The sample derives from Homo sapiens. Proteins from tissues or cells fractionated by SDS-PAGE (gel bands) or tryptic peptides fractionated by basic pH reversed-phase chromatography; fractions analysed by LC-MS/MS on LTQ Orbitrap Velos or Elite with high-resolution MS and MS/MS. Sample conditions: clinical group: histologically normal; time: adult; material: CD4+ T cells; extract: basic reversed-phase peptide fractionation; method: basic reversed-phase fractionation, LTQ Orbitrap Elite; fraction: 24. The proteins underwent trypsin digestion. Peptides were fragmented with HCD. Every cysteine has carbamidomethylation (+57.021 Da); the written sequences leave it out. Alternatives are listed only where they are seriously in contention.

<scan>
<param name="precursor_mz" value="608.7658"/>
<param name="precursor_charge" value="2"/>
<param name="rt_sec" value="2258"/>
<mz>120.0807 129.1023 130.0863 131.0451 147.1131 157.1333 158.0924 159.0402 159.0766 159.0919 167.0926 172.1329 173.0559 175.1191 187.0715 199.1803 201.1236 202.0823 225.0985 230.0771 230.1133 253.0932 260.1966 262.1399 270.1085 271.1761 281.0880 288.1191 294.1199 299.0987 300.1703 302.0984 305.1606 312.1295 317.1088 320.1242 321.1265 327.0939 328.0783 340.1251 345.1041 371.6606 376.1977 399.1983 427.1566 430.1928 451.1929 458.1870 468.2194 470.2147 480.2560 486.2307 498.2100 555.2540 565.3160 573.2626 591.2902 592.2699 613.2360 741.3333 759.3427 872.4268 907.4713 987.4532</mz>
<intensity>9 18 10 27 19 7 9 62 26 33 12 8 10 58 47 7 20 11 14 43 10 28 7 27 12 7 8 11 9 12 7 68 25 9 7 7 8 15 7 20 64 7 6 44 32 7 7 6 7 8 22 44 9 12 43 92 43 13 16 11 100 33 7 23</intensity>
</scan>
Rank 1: (+43.01)-DADLWSSHDK
Conf.: 99%
Not ruled out: none
Molecular formula: C51H73N15O20
Theoretical neutral mass: 1215.5156 Da
Mass error: +1.2 ppm
Matched intensity: 65%
Backbone bonds with an ion: 9 of 9
Protein: Serine hydroxymethyltransferase, cytosolic (SHMT1, P34896)
Position in protein: 11-20
Taxon: Homo sapiens
Measured neutral mass: 1215.517 Da
Order not fixed by the main ion series: none
Assigned peaks:
* 759.34 = y6
* 573.26 = y5
* 345.10 = b3
* 159.04 = b1
* 187.07 = int AD
* 486.23 = y4
* 399.20 = y3
* 230.08 = b2
* 159.09 = imm W
* 872.43 = y7
* 427.16 = int SSHD
* 253.09 = int HD
* 131.05 = a1
* 262.14 = y2
* 159.08 = int AD-CO
* 987.45 = y8
* 340.13 = int SHD
* 147.11 = y1
* 129.10 = y1-H2O
* 327.09 = b3-H2O
* 225.10 = int SH
* 555.25 = y5-H2O
* 741.33 = y6-H2O
* 202.08 = a2
* 130.09 = y1-NH3
* 312.13 = int SSH
* 498.21 = int WSSH
* 294.12 = int SSH-H2O
* 371.66 = y6-NH3++
* 317.11 = a3
* 430.19 = a4
* 300.17 = int LW
* 468.22 = y4-H2O
* 458.19 = b4